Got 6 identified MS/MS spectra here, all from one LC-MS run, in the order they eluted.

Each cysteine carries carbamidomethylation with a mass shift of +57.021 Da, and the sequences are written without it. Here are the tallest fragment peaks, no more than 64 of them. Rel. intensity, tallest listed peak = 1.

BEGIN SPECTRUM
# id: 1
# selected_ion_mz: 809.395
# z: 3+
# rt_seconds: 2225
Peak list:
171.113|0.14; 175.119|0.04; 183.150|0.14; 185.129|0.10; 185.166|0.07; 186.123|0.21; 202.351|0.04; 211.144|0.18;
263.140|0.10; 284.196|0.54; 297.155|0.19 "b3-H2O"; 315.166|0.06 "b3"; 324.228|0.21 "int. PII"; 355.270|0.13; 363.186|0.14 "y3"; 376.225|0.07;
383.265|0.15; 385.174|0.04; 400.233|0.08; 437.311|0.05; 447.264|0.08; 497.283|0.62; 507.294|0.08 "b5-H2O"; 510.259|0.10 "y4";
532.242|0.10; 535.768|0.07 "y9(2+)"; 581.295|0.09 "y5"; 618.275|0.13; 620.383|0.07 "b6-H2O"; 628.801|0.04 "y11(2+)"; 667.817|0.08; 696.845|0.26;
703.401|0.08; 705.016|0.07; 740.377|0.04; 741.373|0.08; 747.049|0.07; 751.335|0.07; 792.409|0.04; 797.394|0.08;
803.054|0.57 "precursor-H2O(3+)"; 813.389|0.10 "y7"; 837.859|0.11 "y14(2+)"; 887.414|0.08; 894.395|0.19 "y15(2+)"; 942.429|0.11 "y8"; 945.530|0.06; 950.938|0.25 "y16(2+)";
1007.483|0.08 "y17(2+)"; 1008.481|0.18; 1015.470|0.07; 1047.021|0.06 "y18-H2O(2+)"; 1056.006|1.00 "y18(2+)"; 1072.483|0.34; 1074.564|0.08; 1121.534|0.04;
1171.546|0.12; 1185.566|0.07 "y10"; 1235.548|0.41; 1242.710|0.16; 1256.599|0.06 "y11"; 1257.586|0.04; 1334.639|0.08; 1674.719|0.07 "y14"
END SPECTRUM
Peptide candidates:
  EGKPIIICEEADKETMAFSEK via the M+1 peak	0.99
Mods: only the fixed ones; Explained intensity: 40%; Cleavages seen: 13 of 20; Source protein: glutamine--fructose-6-phosphate transaminase (isomerizing) (PSYICH_LOCUS6960, A0A9P0CR96); Position in protein: 621-641; Measured neutral mass: 2425.163 Da (M+1 peak)

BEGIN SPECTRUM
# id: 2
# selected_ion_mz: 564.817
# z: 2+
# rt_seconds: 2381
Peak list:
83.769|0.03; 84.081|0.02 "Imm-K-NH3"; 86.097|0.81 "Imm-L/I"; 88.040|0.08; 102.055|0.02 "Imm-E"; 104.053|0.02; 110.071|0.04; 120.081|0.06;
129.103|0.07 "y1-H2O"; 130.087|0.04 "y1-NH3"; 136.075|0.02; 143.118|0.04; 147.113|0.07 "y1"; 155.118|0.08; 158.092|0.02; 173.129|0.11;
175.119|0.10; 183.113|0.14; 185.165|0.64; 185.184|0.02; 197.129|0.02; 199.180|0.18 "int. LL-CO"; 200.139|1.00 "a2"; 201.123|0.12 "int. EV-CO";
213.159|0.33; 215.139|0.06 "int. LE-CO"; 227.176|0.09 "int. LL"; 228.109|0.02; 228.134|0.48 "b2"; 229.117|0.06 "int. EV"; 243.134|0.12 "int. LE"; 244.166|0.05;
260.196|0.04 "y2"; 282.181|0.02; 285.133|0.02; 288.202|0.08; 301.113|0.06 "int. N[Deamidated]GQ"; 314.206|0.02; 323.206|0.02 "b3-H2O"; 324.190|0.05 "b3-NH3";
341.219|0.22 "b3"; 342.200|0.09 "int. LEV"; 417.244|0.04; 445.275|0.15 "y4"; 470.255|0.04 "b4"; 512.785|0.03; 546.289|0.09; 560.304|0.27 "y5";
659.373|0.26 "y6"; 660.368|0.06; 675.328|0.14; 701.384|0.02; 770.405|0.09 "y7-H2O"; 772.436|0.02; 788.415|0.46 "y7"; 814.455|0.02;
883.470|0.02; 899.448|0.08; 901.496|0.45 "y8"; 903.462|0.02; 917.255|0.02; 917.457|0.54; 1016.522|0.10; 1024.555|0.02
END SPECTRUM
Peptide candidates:
  NLLEVN[Deamidated]GQLK	0.99
Mods: deamidation on N6; Explained intensity: 63%; Cleavages seen: 7 of 9; Source protein: Apolipophorin (PSYICH_LOCUS3168, A0A9P0CET2); Position in protein: 1424-1433; Measured neutral mass: 1127.619 Da

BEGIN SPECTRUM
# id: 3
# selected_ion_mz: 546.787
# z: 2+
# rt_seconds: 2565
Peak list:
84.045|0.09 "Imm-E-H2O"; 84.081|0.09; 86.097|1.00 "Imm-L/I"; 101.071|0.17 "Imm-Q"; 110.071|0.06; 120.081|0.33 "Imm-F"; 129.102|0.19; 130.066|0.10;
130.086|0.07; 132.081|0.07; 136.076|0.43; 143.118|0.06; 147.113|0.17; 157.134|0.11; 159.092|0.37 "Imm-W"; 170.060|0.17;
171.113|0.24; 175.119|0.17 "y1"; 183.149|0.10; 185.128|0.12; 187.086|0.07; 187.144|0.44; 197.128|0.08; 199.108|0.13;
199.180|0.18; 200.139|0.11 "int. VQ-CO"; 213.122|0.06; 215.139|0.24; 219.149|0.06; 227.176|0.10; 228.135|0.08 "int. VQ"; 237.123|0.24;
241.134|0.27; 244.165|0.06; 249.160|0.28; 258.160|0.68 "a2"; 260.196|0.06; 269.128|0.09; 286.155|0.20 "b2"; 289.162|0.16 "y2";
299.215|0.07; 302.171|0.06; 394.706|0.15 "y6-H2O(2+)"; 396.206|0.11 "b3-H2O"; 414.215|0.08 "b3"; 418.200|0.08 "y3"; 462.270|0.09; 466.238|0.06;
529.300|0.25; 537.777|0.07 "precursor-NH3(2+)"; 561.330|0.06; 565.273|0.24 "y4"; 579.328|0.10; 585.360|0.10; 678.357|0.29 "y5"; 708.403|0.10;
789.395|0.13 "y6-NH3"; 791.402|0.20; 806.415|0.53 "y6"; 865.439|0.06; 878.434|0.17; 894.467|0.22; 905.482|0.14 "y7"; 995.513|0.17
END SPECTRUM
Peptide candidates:
  WVQIFENR via the M+1 peak	0.99
Mods: none; Explained intensity: 46%; Cleavages seen: 7 of 7; Source protein: Galactose-1-phosphate uridylyltransferase (PSYICH_LOCUS6578, A0A9P0GD81); Position in protein: 150-157; Measured neutral mass: 1091.559 Da (M+1 peak)

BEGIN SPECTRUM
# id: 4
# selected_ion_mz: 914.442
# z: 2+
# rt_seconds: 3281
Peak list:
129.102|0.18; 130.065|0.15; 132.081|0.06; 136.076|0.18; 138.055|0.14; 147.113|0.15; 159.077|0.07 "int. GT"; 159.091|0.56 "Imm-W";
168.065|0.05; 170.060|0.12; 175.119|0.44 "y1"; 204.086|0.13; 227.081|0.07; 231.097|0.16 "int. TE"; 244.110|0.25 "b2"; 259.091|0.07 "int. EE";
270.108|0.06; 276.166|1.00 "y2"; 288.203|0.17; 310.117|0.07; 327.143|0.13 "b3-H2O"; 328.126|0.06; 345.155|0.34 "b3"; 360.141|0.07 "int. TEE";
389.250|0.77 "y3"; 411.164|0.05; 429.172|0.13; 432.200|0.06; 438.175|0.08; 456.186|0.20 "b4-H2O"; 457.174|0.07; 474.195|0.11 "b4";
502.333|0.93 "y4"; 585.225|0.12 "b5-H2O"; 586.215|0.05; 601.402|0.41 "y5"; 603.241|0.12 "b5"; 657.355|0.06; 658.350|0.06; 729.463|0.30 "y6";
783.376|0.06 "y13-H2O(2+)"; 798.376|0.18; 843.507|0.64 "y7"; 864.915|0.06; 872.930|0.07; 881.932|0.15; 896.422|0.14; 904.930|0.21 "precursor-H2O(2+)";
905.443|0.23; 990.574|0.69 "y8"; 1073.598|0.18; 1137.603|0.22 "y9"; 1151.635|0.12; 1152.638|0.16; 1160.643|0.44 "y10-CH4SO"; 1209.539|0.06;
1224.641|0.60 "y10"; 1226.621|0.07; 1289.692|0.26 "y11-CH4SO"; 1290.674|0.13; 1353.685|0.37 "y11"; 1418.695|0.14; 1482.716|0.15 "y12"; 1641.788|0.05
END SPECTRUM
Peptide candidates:
  WGTEESM[Oxidation]FNQVLITR via the M+1 peak	0.99
Mods: oxidation on M7; Explained intensity: 71%; Cleavages seen: 13 of 14; Source protein: Annexin (PSYICH_LOCUS8750, A0A9P0GAD9); Position in protein: 193-207; Measured neutral mass: 1826.869 Da (M+1 peak)

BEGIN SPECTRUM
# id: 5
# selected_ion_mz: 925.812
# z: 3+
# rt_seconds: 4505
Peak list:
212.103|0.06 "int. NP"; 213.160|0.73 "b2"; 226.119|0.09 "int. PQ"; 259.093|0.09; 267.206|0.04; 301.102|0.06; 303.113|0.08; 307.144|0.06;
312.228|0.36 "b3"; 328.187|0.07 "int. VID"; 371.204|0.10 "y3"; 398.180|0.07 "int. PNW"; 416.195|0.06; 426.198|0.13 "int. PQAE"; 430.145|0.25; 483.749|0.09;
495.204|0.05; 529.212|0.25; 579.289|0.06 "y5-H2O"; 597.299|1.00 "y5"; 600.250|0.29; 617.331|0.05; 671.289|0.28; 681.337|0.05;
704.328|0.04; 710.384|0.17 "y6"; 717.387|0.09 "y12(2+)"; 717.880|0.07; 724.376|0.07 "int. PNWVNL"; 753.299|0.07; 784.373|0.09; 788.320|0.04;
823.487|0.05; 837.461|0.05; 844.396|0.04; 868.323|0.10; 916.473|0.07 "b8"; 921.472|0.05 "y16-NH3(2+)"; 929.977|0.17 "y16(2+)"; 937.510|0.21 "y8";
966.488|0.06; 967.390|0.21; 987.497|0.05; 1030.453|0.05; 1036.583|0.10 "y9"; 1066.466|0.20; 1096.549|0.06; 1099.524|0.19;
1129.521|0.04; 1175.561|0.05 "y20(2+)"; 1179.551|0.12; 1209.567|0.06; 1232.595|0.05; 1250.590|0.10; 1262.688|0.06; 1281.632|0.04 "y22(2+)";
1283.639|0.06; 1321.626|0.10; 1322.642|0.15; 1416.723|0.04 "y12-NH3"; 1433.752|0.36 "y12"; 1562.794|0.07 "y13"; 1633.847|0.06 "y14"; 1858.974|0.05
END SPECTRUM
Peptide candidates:
  IVVIDFDNPQAEPNWVNLIPEHSK via the M+1 peak	0.99
Mods: none; Explained intensity: 52%; Cleavages seen: 12 of 23; Source protein: Prolyl endopeptidase (PSYICH_LOCUS4274, A0A9P0CJ77); Position in protein: 327-350; Measured neutral mass: 2774.414 Da (M+1 peak)

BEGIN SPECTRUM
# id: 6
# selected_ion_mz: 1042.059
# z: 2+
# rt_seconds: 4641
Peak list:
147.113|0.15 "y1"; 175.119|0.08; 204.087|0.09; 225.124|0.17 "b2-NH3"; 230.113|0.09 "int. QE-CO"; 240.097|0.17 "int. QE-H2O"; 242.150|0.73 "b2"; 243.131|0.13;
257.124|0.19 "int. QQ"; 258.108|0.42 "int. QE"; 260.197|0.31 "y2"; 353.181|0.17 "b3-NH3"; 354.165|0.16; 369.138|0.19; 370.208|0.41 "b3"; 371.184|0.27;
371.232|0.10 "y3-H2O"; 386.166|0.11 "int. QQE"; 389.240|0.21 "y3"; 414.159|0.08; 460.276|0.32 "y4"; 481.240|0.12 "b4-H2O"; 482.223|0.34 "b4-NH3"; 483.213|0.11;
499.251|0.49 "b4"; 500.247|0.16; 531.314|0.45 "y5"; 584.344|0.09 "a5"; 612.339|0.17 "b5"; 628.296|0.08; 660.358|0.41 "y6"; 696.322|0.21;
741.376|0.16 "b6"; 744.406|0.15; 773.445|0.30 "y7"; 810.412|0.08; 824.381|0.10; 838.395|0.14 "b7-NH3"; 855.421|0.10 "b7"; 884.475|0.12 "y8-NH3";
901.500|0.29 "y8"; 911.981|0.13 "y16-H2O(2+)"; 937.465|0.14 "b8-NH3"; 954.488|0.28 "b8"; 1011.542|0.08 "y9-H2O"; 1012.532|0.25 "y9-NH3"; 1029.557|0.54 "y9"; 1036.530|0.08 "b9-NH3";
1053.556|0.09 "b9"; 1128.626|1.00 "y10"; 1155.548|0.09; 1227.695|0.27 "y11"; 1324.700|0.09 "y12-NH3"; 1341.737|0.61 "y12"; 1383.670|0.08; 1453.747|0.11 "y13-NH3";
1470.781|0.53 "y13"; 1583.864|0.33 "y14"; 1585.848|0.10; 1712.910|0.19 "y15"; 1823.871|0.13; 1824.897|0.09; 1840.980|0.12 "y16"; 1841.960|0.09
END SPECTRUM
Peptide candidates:
  LQQELENVVQQLEAAELK via the M+1 peak	0.99
Mods: none; Explained intensity: 82%; Cleavages seen: 16 of 17; Source protein: Myosin heavy chain, non-muscle (PSYICH_LOCUS2261, A0A9P0CKH4); Position in protein: 1294-1311; Measured neutral mass: 2082.103 Da (M+1 peak)

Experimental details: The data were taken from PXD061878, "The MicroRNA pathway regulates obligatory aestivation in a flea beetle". Organism(s): Psylliodes chrysocephalus. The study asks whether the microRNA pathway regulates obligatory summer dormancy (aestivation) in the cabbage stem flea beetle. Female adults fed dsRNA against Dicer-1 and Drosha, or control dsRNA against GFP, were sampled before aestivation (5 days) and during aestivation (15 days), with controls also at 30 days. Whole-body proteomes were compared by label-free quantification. Recorded for this sample: material: whole body, adult females (pool of 4). Digestion protease: trypsin. Instrument used: Q Exactive. Fragmentation used: HCD.